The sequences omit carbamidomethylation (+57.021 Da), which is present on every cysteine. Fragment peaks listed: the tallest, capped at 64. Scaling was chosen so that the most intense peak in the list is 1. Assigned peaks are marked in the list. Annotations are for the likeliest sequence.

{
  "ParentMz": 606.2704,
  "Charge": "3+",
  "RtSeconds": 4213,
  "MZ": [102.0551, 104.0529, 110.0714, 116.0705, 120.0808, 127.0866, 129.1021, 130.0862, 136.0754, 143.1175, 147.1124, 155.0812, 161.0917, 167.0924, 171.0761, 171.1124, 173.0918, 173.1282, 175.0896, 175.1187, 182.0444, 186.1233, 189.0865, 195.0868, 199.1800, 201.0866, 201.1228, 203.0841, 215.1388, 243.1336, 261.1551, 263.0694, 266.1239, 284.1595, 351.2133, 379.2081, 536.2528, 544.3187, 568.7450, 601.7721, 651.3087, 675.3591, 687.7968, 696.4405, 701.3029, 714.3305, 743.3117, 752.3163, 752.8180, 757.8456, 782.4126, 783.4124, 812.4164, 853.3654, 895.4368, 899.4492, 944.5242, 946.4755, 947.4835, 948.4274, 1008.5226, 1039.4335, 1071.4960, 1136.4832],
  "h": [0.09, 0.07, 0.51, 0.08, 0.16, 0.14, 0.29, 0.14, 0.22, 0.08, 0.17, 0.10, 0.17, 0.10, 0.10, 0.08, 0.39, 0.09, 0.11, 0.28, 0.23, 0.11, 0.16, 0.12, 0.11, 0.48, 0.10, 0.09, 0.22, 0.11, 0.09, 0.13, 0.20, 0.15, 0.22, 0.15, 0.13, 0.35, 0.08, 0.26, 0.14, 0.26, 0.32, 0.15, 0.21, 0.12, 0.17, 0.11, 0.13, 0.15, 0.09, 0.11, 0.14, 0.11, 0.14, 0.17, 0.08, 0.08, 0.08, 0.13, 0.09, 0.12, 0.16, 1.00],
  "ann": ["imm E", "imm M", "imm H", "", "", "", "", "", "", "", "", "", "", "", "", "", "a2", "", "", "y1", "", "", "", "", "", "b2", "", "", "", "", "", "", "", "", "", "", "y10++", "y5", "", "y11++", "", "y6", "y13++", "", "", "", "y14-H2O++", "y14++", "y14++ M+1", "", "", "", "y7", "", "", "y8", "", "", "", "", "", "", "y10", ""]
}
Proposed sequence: AEIEGDMGDSHMGLQAR (confident, 99%)
Formula: C72H117N23O28S2
Precursor mass error: +0.8 ppm
Intensity explained: 36%
Bond coverage: 10 of 16
Apparently also in the isolation window: TSIIAGHPGESDEAFER (3+), giving b2 189.0865, y5 651.3087, y7 853.3654, y9 1039.4335, y10 1136.4832

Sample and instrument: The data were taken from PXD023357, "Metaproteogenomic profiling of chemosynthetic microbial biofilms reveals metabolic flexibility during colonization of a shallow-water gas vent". Digested with trypsin.